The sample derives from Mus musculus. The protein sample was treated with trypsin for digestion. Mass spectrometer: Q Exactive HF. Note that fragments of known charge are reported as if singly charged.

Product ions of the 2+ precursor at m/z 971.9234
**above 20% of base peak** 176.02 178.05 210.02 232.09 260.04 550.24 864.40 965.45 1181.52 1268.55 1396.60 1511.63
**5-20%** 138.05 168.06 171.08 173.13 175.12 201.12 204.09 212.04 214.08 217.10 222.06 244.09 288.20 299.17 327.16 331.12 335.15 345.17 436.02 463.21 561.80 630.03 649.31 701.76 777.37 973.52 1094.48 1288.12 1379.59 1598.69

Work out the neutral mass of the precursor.
Take the m/z, subtract 1.00728, multiply what remains by 2, and you get 1941.832 Da.

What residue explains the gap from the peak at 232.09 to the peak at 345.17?
Delta = 113.08; match: leucine or isoleucine (L/I) (residue mass 113.08).

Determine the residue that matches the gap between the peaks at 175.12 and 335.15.
The peaks are 160.03 apart, matching cysteine (C) with carbamidomethylation with residue mass 160.03.

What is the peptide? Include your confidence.
SGSLSDQSSETSQVSQC(+57.02)R - confident, 99%

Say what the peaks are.
| m/z | ion |
|---|---|
| 173.13 | int(SL-CO) |
| 175.12 | y1 |
| 201.12 | int(SL) |
| 214.08 | b3-H2O |
| 232.09 | b3 |
| 244.09 | int(DQ) |
| 327.16 | b4-H2O |
| 331.12 | int(SDQ) |
| 335.15 | y2 |
| 345.17 | b4 |
| 463.21 | y3 |
| 550.24 | y4 |
| 649.31 | y5 |
| 777.37 | y6 |
| 864.40 | y7 |
| 965.45 | y8 |
| 1094.48 | y9 |
| 1181.52 | y10 |
| 1268.55 | y11 |
| 1379.59 | y12-NH3 |
| 1396.60 | y12 |
| 1511.63 | y13 |
| 1598.69 | y14 |

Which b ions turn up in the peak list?
b3 and b4.